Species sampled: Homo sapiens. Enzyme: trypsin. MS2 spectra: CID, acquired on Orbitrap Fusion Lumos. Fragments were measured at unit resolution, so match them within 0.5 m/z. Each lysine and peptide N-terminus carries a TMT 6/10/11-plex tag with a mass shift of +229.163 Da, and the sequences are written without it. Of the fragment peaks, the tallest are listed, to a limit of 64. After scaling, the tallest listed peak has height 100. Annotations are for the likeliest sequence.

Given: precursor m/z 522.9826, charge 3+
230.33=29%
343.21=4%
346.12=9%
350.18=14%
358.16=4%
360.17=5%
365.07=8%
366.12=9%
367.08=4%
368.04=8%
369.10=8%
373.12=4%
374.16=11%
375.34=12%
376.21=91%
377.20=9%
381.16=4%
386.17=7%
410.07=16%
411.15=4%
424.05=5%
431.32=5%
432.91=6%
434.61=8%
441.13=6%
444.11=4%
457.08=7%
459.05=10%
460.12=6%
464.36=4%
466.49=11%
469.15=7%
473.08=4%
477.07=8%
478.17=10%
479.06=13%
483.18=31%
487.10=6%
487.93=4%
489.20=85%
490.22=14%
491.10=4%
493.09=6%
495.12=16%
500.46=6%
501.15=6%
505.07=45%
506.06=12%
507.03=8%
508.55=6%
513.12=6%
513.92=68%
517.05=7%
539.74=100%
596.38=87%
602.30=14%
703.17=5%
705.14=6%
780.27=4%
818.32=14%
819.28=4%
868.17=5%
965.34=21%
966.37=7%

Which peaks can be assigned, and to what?
  358.16 y1-H2O
  375.34 y4^2+
  376.21 y1
  377.20 y1 iso1
  410.07 b5^2+
  483.18 y6^2+ or b6^2+
  489.20 y2 or b2
  539.74 y7^2+ or b7^2+
  596.38 b8^2+
  602.30 y3
  818.32 b5
  819.28 b5 iso1
  965.34 b6
  966.37 b6 iso1

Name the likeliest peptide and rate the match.
MQLTDFILK 99%

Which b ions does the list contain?
b5, b6 and b8.

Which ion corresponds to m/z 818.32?
The ion b5 accounts for m/z 818.32: the first 5 residues (MQLTD), charge 1+.

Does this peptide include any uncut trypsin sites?
It has none.

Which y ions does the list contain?
y1, y3 and y4.